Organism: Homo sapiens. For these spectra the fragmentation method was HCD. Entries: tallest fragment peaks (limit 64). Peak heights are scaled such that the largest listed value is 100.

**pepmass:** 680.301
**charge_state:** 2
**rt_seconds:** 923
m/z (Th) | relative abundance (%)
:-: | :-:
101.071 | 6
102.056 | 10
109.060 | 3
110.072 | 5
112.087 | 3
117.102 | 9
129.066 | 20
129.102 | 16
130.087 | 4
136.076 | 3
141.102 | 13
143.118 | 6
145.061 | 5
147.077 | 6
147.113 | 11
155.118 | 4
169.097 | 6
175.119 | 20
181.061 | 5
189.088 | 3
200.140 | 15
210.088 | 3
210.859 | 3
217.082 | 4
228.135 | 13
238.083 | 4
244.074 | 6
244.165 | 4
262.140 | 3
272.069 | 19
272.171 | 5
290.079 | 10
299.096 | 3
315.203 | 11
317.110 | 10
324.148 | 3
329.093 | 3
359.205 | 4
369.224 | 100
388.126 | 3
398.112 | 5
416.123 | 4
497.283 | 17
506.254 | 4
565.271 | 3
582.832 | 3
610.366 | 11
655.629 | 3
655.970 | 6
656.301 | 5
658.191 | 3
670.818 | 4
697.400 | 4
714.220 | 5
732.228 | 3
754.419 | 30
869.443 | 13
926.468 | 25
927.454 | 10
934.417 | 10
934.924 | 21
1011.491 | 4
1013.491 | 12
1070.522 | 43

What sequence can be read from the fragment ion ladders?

Precursor (2+) at m/z 680.301: neutral mass 1358.587 Da.

With water plus a proton (19.018) as the starting point, the y ladder from the C-terminus reads:
y1 175.119: +156.101 = R
y2 272.171: +97.052 = P
y3 369.224: +97.053 = P
y4 497.283: +128.059 = Q
y5 610.366: +113.083 = L/I
y6 697.400: +87.034 = S
y7 754.419: +57.019 = G
y8 869.443: +115.024 = D
y9 926.468: +57.025 = G
y10 1013.491: +87.023 = S
y11 1070.522: +57.031 = G
Delta (MH+ - last y): 289.07 = a gap that could be C(+57.02) + E

These steps get as far as (289.07 Da)GSGDGSLQPPR, leaving the gaps open. Leu and Ile weigh the same, so both are written L.

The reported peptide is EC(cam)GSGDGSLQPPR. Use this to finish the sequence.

EC(cam) weighs 289.073, for the gap of 289.07.
Total: 1358.588 Da calculated, 1358.587 Da from the precursor.

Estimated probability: 99%
Assigned peaks: 175.119 [y1]; 272.171 [y2]; 369.224 [y3]; 497.283 [y4]; 610.366 [y5]; 697.400 [y6]; 754.419 [y7]; 869.443 [y8]; 926.468 [y9]; 1013.491 [y10]; 1070.522 [y11]; 290.079 [b2]; 272.069 [b2-H2O]; 329.093 [b3-H2O]; 416.123 [b4-H2O]; 732.228 [b8-H2O]; 102.056 [a1]; 145.061 [internal GS]; 317.110 [internal GSGD]; 101.071 [Imm-Q]; 112.087 [Imm-R-NH3]